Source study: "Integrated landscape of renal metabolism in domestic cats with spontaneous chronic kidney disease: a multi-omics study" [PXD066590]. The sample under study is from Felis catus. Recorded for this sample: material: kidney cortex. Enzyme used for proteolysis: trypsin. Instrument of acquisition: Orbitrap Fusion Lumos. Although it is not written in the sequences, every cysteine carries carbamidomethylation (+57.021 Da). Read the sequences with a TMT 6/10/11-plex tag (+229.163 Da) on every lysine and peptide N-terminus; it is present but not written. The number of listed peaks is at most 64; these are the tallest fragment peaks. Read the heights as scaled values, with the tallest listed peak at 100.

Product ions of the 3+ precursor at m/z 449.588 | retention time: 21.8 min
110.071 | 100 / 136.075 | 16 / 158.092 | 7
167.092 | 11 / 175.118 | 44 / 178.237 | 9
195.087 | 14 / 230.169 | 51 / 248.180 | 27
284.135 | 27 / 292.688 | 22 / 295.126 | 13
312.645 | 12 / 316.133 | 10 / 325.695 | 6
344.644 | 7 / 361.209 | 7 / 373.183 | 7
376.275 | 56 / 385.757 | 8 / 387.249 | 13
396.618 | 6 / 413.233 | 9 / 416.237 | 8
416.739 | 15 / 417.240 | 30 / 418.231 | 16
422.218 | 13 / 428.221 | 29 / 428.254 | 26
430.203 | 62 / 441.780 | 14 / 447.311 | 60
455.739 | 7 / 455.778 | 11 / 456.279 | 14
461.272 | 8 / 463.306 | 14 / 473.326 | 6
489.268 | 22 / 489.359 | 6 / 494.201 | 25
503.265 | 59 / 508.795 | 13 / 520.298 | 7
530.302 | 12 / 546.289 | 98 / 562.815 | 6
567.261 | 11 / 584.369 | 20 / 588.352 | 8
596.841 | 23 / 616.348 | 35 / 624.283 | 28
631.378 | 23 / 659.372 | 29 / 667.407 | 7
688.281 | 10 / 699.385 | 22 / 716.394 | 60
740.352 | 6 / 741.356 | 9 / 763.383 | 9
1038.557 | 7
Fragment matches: 110.071: imm(H), 230.169: intact tag, 292.688: y_3^2+, 376.275: y_1, 428.254: precursor-CH4SO^3+, 447.311: y_2, 503.265: b_3, 584.369: y_3, 588.352: a_4, 616.348: b_4, 667.407: y_4-CH4SO, 699.385: b_5-CH4SO, 763.383: b_5
Candidate: SADIM(ox)HAK
How sure: confident
Chemical formula: C52[13C]8H101N13[15N]2O17S; Bonds covered: 5 of 7; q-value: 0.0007; Measured neutral mass: 1345.742 Da; Order not shown by the fragments: S1-D3